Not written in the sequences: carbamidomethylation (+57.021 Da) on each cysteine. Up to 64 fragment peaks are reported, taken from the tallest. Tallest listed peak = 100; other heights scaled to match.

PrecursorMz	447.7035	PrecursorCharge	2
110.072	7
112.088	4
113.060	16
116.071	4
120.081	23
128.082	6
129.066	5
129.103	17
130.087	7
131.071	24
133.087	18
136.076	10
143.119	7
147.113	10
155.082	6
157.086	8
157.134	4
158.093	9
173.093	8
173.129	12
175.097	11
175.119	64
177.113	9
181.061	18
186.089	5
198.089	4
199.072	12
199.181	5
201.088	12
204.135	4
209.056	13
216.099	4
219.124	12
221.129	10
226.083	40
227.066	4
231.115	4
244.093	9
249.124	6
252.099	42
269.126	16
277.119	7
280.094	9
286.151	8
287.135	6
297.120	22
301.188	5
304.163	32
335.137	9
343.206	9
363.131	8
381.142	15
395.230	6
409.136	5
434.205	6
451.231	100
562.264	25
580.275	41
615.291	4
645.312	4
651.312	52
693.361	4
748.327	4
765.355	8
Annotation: 112.088 (imm(R-NH3)); 120.081 (imm(F)); 158.093 (y1-NH3); 173.093 (AE-CO internal); 175.119 (y1); 186.089 (NA internal); 201.088 (AE internal); 216.099 (a2); 226.083 (b2-H2O); 227.066 (b2-NH3); 244.093 (b2); 249.124 (EF-CO internal); 277.119 (EF internal); 286.151 (y2-H2O); 287.135 (a3); 297.120 (b3-H2O); 304.163 (y2); 434.205 (y3-NH3); 451.231 (y3); 562.264 (y4-H2O); 580.275 (y4); 651.312 (y5); 748.327 (y6-NH3); 765.355 (y6)
Likeliest peptide: ENAEFER
Match confidence: confident, 99%
Alternative assignments: none found
Mass error: +5.1 ppm
Explained intensity: 56%
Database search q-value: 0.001
Source protein: Succinyl-CoA:3-ketoacid coenzyme A transferase 1, mitochondrial (OXCT1, P55809)
Species: Homo sapiens
Measured neutral mass: 893.392 Da
Peptide ends: one end was not made by the enzyme
Order not fixed by the main ion series: none

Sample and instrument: The analysed material came from Homo sapiens. Sample details: strain: Huh7; material: cells; extract: Flag immunoprecipitate, in-gel trypsin digest. enzyme=trypsin. Fragmentation: HCD; instrument: Q Exactive HF-X.